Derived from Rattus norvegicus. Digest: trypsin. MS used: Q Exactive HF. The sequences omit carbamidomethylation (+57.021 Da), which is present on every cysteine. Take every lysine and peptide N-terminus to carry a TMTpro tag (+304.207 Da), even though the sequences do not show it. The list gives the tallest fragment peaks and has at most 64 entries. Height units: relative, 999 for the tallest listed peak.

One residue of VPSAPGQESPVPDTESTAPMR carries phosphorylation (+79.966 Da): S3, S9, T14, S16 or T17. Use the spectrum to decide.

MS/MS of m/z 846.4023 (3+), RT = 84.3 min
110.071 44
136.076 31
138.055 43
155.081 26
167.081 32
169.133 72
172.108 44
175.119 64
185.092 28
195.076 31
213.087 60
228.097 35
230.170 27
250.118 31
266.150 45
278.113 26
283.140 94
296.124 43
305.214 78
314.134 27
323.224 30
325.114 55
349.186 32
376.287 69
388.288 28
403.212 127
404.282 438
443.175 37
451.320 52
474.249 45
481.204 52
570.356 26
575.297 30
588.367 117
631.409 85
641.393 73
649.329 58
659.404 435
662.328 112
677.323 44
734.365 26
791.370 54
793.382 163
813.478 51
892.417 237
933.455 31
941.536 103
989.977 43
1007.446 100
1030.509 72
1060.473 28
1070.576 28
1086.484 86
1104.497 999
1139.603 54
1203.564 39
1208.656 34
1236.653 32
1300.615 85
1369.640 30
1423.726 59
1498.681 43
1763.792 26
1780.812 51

The signal assigned to y8 at 892.417, y9 at 1007.446 and y10 at 1104.497 is compatible with S9 and not with T14. The fragment evidence, b3 at 588.367, b4 at 659.404 and b7 at 941.536, agrees with S9 but not with S3. y6 at 662.328, y8 at 892.417 and y10 at 1104.497 will fit S9 but will not fit S16. The site turns out to be S9: VPSAPGQES[+79.9663]PVPDTESTAPMR.

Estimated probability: 0.99
Ion assignments:
m/z 155.081: internal PG
m/z 167.081: internal PS-H2O
m/z 175.119: y1
m/z 185.092: internal PS
m/z 213.087: internal PD
m/z 283.140: internal PGQ
m/z 296.124: internal PDT-H2O
m/z 305.214: cleaved tag
m/z 314.134: internal PDT
m/z 376.287: a1
m/z 403.212: y3
m/z 404.282: b1
m/z 443.175: internal PDTE
m/z 474.249: y4
m/z 570.356: b3-H2O
m/z 575.297: y5
m/z 588.367: b3
m/z 631.409: a4
m/z 641.393: b4-H2O
m/z 659.404: b4
m/z 662.328: y6
m/z 791.370: y7
m/z 813.478: b6
m/z 892.417: y8
m/z 941.536: b7
m/z 1007.446: y9
m/z 1070.576: b8
m/z 1086.484: y10-H2O
m/z 1104.497: y10
m/z 1139.603: b9-H3PO4
m/z 1203.564: y11
m/z 1236.653: b10-H3PO4
m/z 1300.615: y12
m/z 1369.640: y13-H3PO4
m/z 1498.681: y14-H3PO4
m/z 1780.812: y17-H3PO4